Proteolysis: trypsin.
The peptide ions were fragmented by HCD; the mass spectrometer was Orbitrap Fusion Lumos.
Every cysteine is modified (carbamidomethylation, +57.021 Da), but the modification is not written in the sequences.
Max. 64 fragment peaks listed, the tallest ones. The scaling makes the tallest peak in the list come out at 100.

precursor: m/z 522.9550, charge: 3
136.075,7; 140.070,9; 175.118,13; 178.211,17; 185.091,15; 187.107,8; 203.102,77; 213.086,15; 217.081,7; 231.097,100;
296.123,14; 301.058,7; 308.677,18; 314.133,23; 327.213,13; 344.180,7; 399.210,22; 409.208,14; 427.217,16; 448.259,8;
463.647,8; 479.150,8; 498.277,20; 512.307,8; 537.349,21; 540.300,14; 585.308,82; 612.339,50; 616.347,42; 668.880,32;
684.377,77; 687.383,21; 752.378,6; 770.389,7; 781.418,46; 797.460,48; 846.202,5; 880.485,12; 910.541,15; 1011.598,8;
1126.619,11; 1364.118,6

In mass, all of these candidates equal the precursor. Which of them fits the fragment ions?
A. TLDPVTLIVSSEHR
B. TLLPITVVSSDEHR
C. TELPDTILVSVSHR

Result: C, TELPDTILVSVSHR.

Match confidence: confident
Peak identities:
- y1, 175.118
- int. VS, 187.107
- a2, 203.102
- b2-H2O, 213.086
- int. DT, 217.081
- b2, 231.097
- int. PDT-H2O, 296.123
- int. PDT, 314.133
- b3, 344.180
- y3, 399.210
- int. LPDT, 427.217
- y4, 498.277
- int. PDTIL, 540.300
- y5, 585.308
- y11^2+, 612.339
- y12^2+, 668.880
- y6, 684.377
- b7-H2O, 752.378
- b7, 770.389
- y7, 797.460
- y8, 910.541
- y9, 1011.598
- y10, 1126.619
Looks chimeric with: RGLPIEDVAPAGMLK (3+, m/z 522.96): b3 327.213, y4 448.259, b5 537.349, y6 616.347, y7 687.383, b7 781.418, b8 880.485